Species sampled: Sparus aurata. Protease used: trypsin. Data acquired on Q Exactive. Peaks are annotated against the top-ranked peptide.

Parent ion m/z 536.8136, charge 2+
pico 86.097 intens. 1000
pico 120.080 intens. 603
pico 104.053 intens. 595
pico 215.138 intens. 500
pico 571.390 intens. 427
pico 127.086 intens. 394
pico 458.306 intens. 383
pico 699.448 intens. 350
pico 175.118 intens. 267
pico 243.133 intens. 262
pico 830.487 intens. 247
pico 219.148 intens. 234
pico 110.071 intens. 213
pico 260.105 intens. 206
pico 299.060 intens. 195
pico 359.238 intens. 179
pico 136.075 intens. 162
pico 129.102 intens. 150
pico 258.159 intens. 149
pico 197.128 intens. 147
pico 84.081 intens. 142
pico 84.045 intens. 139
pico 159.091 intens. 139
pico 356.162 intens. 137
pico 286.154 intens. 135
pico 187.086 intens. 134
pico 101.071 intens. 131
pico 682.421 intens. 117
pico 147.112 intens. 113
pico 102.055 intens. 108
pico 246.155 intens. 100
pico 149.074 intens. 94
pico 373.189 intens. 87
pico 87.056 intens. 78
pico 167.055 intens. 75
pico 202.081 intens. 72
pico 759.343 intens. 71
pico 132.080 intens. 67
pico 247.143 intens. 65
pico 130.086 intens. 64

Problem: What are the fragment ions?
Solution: 175.12 -> y1, 246.16 -> y2, 359.24 -> y3, 458.31 -> y4, 571.39 -> y5, 699.45 -> y6, 830.49 -> y7, 243.13 -> b2, 682.42 -> y6-NH3, 356.16 -> b3-H2O, 102.06 -> a1, 215.14 -> a2, 260.11 -> int(MQ), 373.19 -> int(LMQ), 84.05 -> Imm-E-H2O, 86.10 -> Imm-L/I, 101.07 -> Imm-Q, 104.05 -> Imm-M

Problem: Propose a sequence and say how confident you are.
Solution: ELMQIVLAR, 0.99

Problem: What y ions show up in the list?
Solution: y1, y2, y3, y4, y5, y6 and y7.

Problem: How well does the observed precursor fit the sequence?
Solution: The calculated value is m/z 536.8128, and the resulting error is +1.5 ppm.